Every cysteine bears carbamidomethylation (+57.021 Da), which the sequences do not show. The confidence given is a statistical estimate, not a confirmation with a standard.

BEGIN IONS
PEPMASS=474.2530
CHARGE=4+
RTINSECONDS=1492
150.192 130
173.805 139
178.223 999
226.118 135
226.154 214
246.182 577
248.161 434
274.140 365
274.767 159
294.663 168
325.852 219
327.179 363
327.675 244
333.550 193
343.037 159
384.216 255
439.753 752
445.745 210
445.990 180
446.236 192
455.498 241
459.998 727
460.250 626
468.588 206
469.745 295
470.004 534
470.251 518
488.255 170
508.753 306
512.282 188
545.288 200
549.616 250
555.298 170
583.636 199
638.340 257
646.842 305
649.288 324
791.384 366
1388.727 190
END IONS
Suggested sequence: RRPENPKPQDGK(gg)ETK (good)
Monoisotopic mass: 1892.9817 Da | Matched intensity: 35% | Bond coverage: 6 of 14 | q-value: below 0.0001 | Order not fixed by the main ion series: R1-N5, P6-K7, D10-G11, K12-E13, T14-K15
Peak identities: 248.161 = y2; 791.384 = y6; 508.753 = y8²⁺; 327.179 = b5²⁺; 439.753 = b7²⁺; 325.852 = b8³⁺; 638.340 = b11²⁺; 549.616 = b13³⁺; 469.745 = precursor-H2O⁴⁺; 470.004 = precursor-NH3⁴⁺; 470.251 = precursor-NH3⁴⁺ M+1

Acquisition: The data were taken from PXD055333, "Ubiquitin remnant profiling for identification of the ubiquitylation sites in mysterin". The biological material was derived from Homo sapiens. Sample details: strain: HEK293T; material: cells; genotype: mysterin wild type overexpression; extract: K-ε-GG ubiquitin remnant peptide enrichment. Digestion protease: trypsin. Instrument: Orbitrap Fusion Lumos; fragmentation: HCD.